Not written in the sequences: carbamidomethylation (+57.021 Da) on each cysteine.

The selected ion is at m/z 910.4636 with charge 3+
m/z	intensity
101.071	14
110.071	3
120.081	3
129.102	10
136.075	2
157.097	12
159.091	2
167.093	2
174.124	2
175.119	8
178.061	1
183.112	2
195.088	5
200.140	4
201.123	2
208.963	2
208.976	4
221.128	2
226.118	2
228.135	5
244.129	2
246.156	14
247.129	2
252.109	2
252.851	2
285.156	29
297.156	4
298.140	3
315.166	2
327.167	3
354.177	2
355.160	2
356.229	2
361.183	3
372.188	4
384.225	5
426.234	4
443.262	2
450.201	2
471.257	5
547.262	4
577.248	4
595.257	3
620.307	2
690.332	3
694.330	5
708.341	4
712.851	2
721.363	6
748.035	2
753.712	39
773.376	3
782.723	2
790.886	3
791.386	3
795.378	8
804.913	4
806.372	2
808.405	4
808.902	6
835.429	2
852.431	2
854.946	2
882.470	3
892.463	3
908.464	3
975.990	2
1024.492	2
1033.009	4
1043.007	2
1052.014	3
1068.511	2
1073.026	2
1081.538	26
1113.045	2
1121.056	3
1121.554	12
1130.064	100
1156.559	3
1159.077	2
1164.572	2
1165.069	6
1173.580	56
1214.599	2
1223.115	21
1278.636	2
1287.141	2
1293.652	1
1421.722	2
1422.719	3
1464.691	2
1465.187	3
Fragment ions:
- 1130.064: y18(2+)
- 285.156: b3
- 1081.538: y17(2+)
- 1223.115: y20(2+)
- 101.071: immonium Q
- 157.097: b2
- 1121.554: b11
- 129.102: a2
- 175.119: y1
- 1165.069: y19-NH3(2+)
- 384.225: b4
- 471.257: b5
- 228.135: int(VQ)
- 200.140: int(VQ-CO)
- 804.913: y12(2+)
- 1033.009: y16(2+)
- 297.156: int(QVS-H2O)
- 1121.056: y18-H2O(2+)
- 1156.559: y8-NH3
- 773.376: y5
- 120.081: immonium F
- 110.071: immonium H
- 252.109: int(HN)
- 315.166: int(QVS)
- 1278.636: y21-NH3(2+)
- 1214.599: y20-NH3(2+)
- 159.091: immonium W
- 712.851: y10(2+)
- 975.990: y15(2+)
- 1164.572: y19-H2O(2+)
- 1287.141: y21(2+)
- 443.262: a5
- 356.229: a4
- 1024.492: y16-NH3(2+)
- 1073.026: y17-NH3(2+)
Ranking:
* GVQVSPPNENVAIHNPFRPWWER (almost certain)
Modifications: none
Molecular formula: C125H181N37O33
Intensity explained: 55%
Neutral mass: 2728.369 Da
Stretches of unproven order: G1-V2, E9-V11, A12-I13, H14-R18, P19-E22

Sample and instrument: Organism: Homo sapiens. The sample: material: stimulated saliva; extract: LysC and trypsin digest; method: nano-LC C18 reversed phase, Q Exactive HF, top12 DDA HCD. The method of fragmentation was HCD.